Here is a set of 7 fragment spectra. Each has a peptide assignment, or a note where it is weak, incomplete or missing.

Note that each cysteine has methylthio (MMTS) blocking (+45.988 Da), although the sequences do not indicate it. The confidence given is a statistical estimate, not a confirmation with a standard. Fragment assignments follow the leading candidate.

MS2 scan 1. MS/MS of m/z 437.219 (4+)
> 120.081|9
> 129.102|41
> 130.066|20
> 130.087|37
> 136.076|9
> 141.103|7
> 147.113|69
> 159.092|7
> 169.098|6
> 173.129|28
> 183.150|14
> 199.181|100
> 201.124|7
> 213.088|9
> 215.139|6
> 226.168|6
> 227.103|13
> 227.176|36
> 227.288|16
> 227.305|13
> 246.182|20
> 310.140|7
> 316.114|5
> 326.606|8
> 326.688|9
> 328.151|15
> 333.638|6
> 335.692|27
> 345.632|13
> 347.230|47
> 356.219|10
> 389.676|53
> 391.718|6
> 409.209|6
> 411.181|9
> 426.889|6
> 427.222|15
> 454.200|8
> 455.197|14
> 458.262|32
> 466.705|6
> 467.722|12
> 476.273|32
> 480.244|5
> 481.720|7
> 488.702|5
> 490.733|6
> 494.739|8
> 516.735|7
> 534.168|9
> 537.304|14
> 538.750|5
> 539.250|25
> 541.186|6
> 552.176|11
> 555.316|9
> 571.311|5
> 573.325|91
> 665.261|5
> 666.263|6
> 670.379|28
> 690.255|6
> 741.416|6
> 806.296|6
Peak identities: nothing assigned
Likeliest peptide: none found

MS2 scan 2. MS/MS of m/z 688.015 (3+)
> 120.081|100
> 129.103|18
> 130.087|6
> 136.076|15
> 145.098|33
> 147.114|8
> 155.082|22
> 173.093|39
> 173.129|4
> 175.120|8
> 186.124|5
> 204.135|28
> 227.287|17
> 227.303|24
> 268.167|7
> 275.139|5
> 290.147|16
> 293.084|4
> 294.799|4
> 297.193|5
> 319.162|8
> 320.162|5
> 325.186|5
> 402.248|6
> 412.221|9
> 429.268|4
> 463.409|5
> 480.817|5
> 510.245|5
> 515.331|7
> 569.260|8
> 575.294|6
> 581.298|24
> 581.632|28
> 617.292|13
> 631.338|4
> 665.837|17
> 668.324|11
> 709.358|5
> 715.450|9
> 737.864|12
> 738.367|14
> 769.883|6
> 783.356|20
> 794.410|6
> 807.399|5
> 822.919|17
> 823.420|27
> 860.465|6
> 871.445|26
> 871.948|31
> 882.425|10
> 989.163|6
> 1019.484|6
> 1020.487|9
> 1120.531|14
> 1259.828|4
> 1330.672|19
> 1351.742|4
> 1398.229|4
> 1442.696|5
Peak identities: nothing assigned
Likeliest peptide: no reliable match

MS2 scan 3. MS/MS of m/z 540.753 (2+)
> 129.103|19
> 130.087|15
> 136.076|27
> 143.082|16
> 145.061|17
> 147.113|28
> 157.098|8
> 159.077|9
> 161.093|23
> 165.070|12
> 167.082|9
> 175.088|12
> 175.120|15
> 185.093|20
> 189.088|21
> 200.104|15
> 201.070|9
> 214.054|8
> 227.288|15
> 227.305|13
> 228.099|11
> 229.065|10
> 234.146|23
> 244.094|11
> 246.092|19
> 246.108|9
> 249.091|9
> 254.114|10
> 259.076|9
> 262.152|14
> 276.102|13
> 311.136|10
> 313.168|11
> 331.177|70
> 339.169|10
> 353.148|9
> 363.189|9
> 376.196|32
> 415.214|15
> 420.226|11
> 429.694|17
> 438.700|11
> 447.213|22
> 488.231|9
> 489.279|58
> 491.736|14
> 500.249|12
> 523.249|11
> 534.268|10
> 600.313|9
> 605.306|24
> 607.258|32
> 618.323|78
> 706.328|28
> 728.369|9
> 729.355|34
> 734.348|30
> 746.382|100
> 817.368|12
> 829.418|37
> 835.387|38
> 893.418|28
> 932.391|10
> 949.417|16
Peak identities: nothing assigned
Likeliest peptide: unknown

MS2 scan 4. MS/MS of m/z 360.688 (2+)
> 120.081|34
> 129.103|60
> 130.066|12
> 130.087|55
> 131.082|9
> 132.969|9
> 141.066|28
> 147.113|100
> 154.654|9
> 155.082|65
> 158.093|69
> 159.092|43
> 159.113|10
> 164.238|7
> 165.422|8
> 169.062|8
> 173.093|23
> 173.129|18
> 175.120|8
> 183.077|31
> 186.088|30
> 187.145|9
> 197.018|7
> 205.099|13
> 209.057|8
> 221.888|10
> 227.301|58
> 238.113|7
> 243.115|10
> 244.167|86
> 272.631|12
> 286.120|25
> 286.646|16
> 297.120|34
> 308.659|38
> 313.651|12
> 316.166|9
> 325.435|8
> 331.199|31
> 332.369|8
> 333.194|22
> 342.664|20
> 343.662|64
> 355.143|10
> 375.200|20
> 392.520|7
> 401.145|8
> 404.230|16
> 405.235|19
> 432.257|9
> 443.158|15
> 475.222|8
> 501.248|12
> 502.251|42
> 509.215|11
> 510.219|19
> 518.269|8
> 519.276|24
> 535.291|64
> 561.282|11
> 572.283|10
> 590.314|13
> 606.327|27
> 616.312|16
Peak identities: 147.11 -> y1, 244.17 -> y2, 158.09 -> a2, 535.29 -> y5, 129.10 -> y1-H2O, 130.09 -> y1-NH3, 120.08 -> imm F, 331.20 -> y3, 186.09 -> b2, 606.33 -> y6, 169.06 -> b2-NH3
Likeliest peptide: NAGFSPK
Reliability: 0.80

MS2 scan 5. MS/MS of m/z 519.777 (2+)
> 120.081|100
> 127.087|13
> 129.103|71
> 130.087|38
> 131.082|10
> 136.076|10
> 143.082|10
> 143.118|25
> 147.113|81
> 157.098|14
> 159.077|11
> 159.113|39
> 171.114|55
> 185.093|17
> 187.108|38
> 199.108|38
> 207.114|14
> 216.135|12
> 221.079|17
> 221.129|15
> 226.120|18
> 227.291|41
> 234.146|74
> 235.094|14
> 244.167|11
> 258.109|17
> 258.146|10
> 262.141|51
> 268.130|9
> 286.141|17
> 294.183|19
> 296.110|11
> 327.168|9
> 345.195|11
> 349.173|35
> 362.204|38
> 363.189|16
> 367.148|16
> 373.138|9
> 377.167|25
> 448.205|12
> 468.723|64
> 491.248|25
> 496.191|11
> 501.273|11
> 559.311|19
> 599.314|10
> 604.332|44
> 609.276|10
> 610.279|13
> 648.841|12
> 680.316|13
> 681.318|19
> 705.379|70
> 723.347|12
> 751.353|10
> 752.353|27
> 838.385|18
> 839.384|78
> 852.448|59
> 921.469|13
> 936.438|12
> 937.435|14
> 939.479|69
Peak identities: nothing assigned
Likeliest peptide: no confident match

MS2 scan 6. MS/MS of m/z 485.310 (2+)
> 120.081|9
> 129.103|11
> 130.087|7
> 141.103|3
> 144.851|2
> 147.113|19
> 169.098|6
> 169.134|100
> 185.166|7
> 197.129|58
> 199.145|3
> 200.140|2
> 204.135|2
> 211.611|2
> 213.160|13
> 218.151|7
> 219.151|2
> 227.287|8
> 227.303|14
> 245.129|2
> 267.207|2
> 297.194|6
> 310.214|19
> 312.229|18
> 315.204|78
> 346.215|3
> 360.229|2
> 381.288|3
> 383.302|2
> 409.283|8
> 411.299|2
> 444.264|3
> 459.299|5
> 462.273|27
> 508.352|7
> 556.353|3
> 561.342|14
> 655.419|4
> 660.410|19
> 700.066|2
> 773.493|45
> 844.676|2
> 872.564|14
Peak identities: nothing assigned
Likeliest peptide: no peptide assigned

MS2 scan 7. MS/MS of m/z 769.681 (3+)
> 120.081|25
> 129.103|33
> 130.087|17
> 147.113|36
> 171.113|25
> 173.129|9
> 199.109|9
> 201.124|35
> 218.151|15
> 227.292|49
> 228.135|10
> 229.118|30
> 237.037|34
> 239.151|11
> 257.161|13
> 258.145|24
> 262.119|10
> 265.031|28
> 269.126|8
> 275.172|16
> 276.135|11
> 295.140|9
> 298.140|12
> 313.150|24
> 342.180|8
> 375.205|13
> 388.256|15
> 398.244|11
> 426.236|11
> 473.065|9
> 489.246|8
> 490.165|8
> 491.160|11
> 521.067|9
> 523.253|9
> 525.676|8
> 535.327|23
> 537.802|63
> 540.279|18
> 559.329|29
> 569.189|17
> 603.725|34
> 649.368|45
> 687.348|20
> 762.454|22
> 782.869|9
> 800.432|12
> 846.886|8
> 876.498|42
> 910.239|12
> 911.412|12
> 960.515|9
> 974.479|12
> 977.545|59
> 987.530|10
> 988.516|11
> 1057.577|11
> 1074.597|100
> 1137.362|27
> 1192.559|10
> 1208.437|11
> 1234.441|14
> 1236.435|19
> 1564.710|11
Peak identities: nothing assigned
Likeliest peptide: no confident match

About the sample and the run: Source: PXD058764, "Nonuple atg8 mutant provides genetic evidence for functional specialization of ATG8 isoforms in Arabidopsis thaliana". The sample under study is from Arabidopsis thaliana. Recorded for this sample: strain: Col-0; material: seedlings, 7-day-old; extract: streptavidin pull-down of biotinylated proteins, on-bead trypsin digest. Digestion protease: trypsin. Setup: Orbitrap Exploris 480, HCD.